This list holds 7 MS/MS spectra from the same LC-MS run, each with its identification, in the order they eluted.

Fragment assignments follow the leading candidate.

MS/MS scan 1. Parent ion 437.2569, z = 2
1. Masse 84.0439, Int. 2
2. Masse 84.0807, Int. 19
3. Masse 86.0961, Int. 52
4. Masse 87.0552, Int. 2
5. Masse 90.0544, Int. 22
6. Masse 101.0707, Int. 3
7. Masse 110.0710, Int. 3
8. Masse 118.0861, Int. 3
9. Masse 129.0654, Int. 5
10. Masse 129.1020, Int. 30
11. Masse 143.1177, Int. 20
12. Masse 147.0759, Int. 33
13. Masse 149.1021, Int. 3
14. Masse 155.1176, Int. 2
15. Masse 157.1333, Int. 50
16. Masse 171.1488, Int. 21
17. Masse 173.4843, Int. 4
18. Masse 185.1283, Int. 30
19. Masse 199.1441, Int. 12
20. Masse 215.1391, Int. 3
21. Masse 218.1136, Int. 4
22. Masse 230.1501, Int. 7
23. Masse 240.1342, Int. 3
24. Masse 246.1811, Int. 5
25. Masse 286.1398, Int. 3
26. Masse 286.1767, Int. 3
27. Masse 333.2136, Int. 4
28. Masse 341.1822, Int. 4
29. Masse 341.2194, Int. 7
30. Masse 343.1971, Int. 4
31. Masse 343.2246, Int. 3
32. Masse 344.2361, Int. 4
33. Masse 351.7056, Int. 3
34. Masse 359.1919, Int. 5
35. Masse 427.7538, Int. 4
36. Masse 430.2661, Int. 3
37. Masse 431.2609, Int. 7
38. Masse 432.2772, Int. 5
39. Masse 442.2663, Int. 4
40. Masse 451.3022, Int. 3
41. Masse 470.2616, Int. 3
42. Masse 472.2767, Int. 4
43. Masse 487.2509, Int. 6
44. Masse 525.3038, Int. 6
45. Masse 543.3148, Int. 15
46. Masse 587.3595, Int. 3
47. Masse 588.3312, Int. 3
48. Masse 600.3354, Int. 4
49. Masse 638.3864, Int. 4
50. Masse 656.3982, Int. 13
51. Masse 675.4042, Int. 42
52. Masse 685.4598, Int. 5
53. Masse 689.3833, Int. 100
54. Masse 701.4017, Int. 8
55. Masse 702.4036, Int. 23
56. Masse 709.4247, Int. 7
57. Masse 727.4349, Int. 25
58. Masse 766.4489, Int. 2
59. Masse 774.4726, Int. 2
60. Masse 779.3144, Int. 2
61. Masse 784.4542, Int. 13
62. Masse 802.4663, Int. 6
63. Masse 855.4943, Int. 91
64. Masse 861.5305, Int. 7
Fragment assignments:
ion	m/z
y7	689.3833
immonium L/I	86.0961
a2	157.1333
y2	147.0759
b2	185.1283
b7	727.4349
y1	90.0544
immonium K-NH3	84.0807
b5	543.3148
b6	656.3982
b8	784.4542
TK internal	230.1501
b7-H2O	709.4247
y8	802.4663
b5-H2O	525.3038
y2-H2O	129.0654
TKE internal	359.1919
LTKE internal	472.2767
y3	218.1136
b6-H2O	638.3864
KELA internal	442.2663
TKE-H2O internal	341.1822
y6	588.3312
b3	286.1767
LT internal	215.1391
immonium E-H2O	84.0439
b8-H2O	766.4489
Possible identities:
* ALTKELAGA | 0.99
Modifications: none; Monoisotopic mass: 872.4967 Da; Share of listed intensity explained: 55%; Bonds covered: 7 of 8; Order not shown by the fragments: K4-E5

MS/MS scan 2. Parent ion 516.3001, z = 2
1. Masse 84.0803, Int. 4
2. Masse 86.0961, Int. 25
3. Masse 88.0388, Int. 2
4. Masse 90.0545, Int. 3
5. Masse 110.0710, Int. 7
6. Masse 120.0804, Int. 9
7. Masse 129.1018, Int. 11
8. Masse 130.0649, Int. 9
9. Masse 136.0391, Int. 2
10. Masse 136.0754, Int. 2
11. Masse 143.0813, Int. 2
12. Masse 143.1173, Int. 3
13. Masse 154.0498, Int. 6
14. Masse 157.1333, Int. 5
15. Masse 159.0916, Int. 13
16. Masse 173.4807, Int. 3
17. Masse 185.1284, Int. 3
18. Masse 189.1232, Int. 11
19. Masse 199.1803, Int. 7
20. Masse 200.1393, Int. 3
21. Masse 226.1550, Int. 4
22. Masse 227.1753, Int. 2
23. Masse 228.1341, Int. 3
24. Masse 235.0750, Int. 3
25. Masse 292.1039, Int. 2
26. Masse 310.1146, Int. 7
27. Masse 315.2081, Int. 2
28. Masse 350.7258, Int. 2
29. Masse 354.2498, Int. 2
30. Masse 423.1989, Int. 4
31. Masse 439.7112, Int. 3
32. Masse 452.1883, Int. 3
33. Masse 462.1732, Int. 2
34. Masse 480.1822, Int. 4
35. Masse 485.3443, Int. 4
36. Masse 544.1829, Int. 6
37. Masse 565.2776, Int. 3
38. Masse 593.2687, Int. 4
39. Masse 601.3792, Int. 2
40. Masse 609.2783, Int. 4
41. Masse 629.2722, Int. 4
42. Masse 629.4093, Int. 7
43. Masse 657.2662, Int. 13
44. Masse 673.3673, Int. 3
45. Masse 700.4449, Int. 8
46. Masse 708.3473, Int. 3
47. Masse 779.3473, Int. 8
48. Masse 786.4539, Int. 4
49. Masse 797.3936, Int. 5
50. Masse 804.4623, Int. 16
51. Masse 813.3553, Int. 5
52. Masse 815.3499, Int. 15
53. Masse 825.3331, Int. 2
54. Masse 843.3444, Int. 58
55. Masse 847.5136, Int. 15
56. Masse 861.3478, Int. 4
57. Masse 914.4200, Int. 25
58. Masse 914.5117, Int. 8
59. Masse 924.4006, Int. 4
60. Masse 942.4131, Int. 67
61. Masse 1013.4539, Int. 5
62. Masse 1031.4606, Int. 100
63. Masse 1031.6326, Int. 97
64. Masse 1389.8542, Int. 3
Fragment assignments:
ion	m/z
immonium L/I	86.0961
y7	804.4623
b8	914.5117
immonium K-NH3	84.0803
b7	786.4539
b6	673.3673
a2	200.1393
b2	228.1341
Possible identities:
* NLM(ox)VKAIQV | 0.90
Modifications: oxidation on M3; Monoisotopic mass: 1030.5845 Da; Share of listed intensity explained: 10%; Bonds covered: 4 of 8; Order not shown by the fragments: N1-L2, M3-A6
Likely also present: SM(ox)GDHLWVA [z=2] - y1 90.0545, y2 189.1232, b2 235.0750, b5 544.1829, b6 657.2662, y7 797.3936, b7 843.3444, b8 942.4131

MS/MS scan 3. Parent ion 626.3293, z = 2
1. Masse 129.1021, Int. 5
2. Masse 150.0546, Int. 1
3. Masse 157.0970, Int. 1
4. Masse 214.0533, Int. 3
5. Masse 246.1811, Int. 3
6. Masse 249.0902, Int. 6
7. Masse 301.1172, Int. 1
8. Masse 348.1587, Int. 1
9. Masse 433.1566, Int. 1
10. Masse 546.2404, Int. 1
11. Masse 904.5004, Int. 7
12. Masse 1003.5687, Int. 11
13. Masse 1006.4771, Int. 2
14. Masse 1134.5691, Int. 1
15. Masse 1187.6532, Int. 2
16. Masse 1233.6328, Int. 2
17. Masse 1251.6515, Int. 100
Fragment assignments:
ion	m/z
precursor	1251.6515
y9	1003.5687
y8	904.5004
b2	249.0902
y2	246.1811
b9	1006.4771
b3	348.1587
SDTE internal	433.1566
b10	1134.5691
Possible identities:
* TM(ox)VSDTEILKV | 0.90
Modifications: oxidation on M2; Monoisotopic mass: 1250.6428 Da; Share of listed intensity explained: 89%; Bonds covered: 4 of 10; Order not shown by the fragments: T1-M2, S4-L9

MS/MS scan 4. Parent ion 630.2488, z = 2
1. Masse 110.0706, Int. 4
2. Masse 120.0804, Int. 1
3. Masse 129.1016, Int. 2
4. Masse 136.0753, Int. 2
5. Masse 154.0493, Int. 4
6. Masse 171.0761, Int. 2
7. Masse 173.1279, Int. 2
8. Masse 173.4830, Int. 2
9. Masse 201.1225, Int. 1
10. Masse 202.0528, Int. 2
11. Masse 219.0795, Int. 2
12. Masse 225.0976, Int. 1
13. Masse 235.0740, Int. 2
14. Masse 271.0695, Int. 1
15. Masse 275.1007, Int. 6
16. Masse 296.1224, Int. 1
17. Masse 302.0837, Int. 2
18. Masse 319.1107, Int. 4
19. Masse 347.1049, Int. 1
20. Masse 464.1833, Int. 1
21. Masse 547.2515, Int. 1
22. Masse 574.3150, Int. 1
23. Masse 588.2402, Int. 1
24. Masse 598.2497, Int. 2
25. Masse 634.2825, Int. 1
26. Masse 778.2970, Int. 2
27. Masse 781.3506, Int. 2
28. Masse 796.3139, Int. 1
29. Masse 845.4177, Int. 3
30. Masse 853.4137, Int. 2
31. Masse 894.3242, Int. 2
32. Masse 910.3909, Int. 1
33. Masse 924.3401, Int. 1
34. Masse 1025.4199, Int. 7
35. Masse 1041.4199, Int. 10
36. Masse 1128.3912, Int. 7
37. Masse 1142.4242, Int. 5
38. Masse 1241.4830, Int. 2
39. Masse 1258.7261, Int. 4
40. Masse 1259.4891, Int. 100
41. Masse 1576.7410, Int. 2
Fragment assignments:
ion	m/z
precursor	1259.4891
b9	1128.3912
y8	1025.4199
immonium H	110.0706
y6	781.3506
immonium Y	136.0753
b2	235.0740
precursor-CH4SO++	598.2497
b2-CH4SO	171.0761
y4	547.2515
y5	634.2825
immonium F	120.0804
y7	910.3909
Possible identities:
* SM(ox)DEFSHYDL | 0.90
Modifications: oxidation on M2; Monoisotopic mass: 1258.4812 Da; Share of listed intensity explained: 66%; Bonds covered: 6 of 9; Order not shown by the fragments: S1-M2, H7-D9

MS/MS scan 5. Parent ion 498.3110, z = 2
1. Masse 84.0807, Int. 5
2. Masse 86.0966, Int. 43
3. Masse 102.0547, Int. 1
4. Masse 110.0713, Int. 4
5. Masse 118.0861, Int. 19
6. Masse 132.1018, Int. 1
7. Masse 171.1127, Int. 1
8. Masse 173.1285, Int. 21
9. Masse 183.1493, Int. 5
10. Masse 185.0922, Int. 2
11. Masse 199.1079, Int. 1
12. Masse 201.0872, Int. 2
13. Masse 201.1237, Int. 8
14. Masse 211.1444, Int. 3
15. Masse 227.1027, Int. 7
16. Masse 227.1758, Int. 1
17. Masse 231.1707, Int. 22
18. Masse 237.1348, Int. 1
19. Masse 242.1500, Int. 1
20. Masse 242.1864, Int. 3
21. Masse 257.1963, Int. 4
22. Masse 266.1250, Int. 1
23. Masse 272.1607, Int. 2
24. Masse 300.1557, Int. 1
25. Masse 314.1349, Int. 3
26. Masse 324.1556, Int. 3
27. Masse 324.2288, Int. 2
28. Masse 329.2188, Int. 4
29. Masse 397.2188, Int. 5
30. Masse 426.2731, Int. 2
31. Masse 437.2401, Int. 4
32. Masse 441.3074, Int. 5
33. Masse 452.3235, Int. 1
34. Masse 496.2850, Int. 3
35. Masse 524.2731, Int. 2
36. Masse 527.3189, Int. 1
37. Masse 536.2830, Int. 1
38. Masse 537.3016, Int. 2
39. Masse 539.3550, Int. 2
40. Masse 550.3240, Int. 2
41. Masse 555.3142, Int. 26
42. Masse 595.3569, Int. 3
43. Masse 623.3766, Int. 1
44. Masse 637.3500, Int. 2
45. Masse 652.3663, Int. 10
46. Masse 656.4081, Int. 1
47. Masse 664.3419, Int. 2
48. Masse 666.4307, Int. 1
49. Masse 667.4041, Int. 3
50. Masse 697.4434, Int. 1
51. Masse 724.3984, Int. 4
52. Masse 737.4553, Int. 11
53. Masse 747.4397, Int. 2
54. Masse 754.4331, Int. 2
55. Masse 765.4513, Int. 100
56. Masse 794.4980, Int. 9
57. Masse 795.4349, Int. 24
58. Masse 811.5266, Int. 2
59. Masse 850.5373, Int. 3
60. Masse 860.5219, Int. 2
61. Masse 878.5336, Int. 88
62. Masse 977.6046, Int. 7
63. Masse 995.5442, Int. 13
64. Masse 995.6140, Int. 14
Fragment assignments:
ion	m/z
b7	765.4513
b8	878.5336
immonium L/I	86.0966
b5	555.3142
y2	231.1707
y1	118.0861
precursor	995.6140
a7	737.4553
b6	652.3663
PE internal	227.1027
immonium K-NH3	84.0807
PI-CO internal	183.1493
y4	441.3074
b3	329.2188
PEPI internal	437.2401
PI internal	211.1444
a8	850.5373
SPE internal	314.1349
y6	667.4041
PEP internal	324.1556
b2	242.1864
b7-H2O	747.4397
y7	754.4331
b8-H2O	860.5219
PIL internal	324.2288
PEPIL internal	550.3240
b5-H2O	537.3016
SP internal	185.0922
b4	426.2731
a5	527.3189
immonium E	102.0547
IL internal	227.1758
PE-CO internal	199.1079
Possible identities:
* KLSPEPILV | 0.99
Modifications: none; Monoisotopic mass: 994.6063 Da; Share of listed intensity explained: 75%; Bonds covered: 7 of 8; Order not shown by the fragments: K1-L2
Likely also present: SIAEVVHQL [z=2] - y1 132.1018, b2 201.1237, b3 272.1607, y3 397.2188, y4 496.2850, y5 595.3569, y6 724.3984, y7 795.4349

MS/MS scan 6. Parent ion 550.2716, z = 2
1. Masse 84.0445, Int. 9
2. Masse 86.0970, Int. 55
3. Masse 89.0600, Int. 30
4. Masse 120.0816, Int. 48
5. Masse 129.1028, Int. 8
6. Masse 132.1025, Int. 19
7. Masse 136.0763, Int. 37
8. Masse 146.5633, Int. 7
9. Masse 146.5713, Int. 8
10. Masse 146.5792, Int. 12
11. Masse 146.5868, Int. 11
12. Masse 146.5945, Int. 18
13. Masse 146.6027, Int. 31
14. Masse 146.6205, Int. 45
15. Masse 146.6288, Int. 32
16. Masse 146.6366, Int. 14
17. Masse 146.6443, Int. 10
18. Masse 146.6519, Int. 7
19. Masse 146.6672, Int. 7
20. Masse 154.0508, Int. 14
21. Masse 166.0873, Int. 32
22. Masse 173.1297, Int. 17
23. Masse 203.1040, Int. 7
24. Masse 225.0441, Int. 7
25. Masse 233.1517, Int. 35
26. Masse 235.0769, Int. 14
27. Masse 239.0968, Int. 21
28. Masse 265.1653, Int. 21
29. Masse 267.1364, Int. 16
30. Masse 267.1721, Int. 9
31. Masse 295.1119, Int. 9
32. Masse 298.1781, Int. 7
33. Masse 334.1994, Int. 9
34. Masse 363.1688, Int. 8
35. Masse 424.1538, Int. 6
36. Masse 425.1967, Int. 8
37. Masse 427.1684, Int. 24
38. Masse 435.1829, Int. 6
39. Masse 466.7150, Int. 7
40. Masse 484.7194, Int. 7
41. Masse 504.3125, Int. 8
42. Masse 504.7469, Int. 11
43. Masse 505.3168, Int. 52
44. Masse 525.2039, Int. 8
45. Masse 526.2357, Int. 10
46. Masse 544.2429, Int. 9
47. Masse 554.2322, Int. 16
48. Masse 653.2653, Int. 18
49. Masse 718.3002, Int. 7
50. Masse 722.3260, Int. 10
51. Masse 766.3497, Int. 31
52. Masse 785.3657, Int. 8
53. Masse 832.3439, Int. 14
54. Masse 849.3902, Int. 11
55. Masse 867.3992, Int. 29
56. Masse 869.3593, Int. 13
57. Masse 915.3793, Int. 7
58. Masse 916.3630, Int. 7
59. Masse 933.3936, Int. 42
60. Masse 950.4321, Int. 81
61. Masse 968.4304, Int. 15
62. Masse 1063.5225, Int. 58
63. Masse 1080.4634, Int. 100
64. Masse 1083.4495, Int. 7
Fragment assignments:
ion	m/z
b8-H2O	950.4321
immonium L/I	86.0970
immonium F	120.0816
y2	233.1517
b6	766.3497
b7	867.3992
y1	132.1025
b5	653.2653
b8	968.4304
b7-H2O	849.3902
y3	334.1994
b2	295.1119
immonium E-H2O	84.0445
b4	525.2039
b3	424.1538
Possible identities:
* FM(ox)ETQITTL | 0.99
Modifications: oxidation on M2; Monoisotopic mass: 1098.5267 Da; Share of listed intensity explained: 30%; Bonds covered: 7 of 8; Order not shown by the fragments: F1-M2

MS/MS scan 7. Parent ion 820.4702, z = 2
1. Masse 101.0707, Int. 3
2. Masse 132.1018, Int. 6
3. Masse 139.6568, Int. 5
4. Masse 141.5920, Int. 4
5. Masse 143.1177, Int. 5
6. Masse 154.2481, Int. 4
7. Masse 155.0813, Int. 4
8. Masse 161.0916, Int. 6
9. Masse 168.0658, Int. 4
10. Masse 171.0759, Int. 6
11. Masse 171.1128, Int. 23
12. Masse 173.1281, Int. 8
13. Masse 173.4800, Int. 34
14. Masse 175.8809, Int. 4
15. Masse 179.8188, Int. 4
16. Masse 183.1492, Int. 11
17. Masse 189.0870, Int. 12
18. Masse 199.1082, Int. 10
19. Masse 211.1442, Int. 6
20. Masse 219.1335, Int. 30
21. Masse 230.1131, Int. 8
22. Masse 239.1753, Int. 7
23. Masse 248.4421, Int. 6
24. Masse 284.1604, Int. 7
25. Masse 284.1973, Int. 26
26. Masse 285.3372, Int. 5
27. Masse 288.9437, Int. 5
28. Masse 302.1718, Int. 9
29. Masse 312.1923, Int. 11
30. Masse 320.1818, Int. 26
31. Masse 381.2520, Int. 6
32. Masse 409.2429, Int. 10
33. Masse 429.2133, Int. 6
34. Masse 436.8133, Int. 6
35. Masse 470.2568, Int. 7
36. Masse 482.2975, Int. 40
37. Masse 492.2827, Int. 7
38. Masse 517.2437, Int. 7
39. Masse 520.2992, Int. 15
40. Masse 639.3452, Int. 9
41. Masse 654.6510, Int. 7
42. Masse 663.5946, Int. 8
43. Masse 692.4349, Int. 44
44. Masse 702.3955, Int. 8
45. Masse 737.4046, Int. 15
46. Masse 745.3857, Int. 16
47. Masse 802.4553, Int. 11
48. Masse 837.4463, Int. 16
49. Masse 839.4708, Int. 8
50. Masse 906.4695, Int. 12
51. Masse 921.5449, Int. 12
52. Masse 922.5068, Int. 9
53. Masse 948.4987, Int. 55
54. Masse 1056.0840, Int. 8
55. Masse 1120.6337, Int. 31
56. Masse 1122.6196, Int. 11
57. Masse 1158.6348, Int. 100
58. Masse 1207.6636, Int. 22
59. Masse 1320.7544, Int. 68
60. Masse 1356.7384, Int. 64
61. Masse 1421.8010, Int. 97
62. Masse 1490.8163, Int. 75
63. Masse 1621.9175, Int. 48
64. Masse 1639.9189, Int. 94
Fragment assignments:
ion	m/z
y11	1158.6348
b14	1421.8010
precursor	1639.9189
b15-H2O	1490.8163
b13	1320.7544
y13	1356.7384
y9	948.4987
b7	692.4349
b5	482.2975
b11	1120.6337
y2	219.1335
b3	284.1973
y3	320.1818
b2	171.1128
b12	1207.6636
y5	520.2992
b9	921.5449
TS internal	189.0870
LP-CO internal	183.1492
LPT internal	312.1923
PT internal	199.1082
LPTP internal	409.2429
PITQQA internal	639.3452
y3-H2O	302.1718
TQ internal	230.1131
TS-CO internal	161.0916
y1	132.1018
b4	381.2520
LP internal	211.1442
TS-H2O internal	171.0759
a2	143.1177
immonium Q	101.0707
Possible identities:
* GLLPTPITQQASLTSL | 0.99
Modifications: none; Monoisotopic mass: 1638.9192 Da; Share of listed intensity explained: 75%; Bonds covered: 11 of 15; Order not shown by the fragments: G1-L2, P6-I7, T8-Q9, Q10-A11

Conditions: The sample is from Homo sapiens. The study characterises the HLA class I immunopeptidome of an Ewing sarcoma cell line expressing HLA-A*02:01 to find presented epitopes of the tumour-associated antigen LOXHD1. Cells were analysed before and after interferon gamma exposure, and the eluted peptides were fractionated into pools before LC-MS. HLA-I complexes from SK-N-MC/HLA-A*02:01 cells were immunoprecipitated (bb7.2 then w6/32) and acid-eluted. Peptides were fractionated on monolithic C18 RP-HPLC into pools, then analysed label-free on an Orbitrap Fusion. Recorded for this sample: run type: fraction series; strain: SK-N-MC expressing HLA-A*02:01; material: cells; health: Ewing sarcoma; treatment: untreated; extract: HLA class I peptides (bb7.2 immunoprecipitation); fraction: 3. The peptides were analyzed without enzymatic digestion. Instrument = Orbitrap Fusion.